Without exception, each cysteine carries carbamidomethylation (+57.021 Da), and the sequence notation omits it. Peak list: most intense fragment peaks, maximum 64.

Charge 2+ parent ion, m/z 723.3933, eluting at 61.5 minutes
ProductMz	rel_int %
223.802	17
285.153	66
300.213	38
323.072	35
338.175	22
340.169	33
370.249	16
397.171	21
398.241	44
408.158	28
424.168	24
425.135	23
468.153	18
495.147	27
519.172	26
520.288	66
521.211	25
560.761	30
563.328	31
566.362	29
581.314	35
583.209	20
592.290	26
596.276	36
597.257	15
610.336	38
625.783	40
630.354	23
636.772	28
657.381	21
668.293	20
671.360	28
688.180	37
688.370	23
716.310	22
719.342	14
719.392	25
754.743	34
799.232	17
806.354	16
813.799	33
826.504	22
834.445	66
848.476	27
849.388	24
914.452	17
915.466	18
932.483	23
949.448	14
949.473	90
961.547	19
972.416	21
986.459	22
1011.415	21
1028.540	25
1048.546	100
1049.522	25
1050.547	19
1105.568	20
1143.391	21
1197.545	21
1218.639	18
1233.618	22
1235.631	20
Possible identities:
* NLGIVDGFEVVQR: 0.99
Modifications: none
Formula: C64H104N18O20
Intensity explained: 24%
Organism: Chlamydomonas reinhardtii
Precursor neutral mass: 1444.772 Da
Order taken from the database: N1-L2, G7-F8, E9-R13
Annotation: 630.354 is y5, 834.445 is y7 +GF, 949.473 is y8 +D, 1048.546 is y9 +V, 581.314 is y10^2 +I, 1218.639 is y11 +G, 285.153 is b3 +NLG, 398.241 is b4 +I

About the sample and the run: The sample originates from Chlamydomonas reinhardtii. Sample conditions: material: purified mitochondria; extract: immunoprecipitation eluate. The enzyme used for digestion was trypsin. Mass spectrometer: Q Exactive.